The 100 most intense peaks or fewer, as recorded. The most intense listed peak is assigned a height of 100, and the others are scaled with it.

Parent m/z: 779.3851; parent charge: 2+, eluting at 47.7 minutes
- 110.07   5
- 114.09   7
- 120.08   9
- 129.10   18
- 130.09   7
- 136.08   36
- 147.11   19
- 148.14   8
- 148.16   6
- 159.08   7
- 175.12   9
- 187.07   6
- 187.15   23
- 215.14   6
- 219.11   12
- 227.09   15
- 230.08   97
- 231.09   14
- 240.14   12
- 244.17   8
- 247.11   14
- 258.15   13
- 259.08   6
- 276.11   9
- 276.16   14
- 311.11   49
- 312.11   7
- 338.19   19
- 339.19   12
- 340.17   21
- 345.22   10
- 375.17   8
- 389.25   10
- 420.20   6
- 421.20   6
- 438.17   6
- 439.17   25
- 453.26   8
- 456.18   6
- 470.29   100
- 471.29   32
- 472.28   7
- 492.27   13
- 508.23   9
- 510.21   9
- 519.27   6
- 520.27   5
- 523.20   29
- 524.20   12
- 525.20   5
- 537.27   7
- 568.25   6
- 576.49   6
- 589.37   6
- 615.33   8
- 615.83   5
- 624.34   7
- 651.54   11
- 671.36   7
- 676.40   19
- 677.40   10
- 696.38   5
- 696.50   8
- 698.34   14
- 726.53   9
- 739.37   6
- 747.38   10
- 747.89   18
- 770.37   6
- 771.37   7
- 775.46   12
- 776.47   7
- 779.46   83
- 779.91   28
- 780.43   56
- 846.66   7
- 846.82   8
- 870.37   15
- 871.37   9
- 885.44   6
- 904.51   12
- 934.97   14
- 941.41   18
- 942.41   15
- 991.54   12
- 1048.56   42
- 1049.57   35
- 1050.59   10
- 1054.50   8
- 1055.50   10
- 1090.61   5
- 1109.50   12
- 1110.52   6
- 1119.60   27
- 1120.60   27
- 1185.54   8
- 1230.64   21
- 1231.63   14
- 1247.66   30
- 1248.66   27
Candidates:
- YM(ox)QAGSEVSSLLEK	firm, 99%
Modified residues: oxidation on M2 | Formula: C66H108N16O25S | Mass error: +10.5 ppm | Share of listed intensity explained: 36% | Cleavages seen: 11 of 13 | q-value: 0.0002 | Measured neutral mass: 1556.756 Da
Peak assignments: {"311.11": "b2", "1048.56": "y10", "136.08": "imm Y", "1049.57": "y10 M+1", "1247.66": "y12", "1248.66": "y12 M+1", "1119.60": "y11", "1120.60": "y11 M+1", "439.17": "b3", "1230.64": "y12-NH3", "147.11": "y1", "676.40": "y6", "129.10": "y1-H2O", "276.16": "y2", "247.11": "b2-CH4SO", "1231.63": "y12-NH3 M+1", "258.15": "y2-H2O", "991.54": "y9", "904.51": "y8", "775.46": "y7", "389.25": "y3", "747.38": "prec-CH4SO^2", "510.21": "b4", "375.17": "b3-CH4SO", "615.33": "y12-H2O^2", "624.34": "y12^2", "776.47": "y7 M+1", "312.11": "b2 M+1", "130.09": "y1-NH3", "770.37": "prec-H2O^2", "589.37": "y5", "615.83": "y12-H2O^2 M+1"}

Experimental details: The enzyme used for digestion was trypsin. Spectra from Orbitrap Fusion, fragmentation method HCD.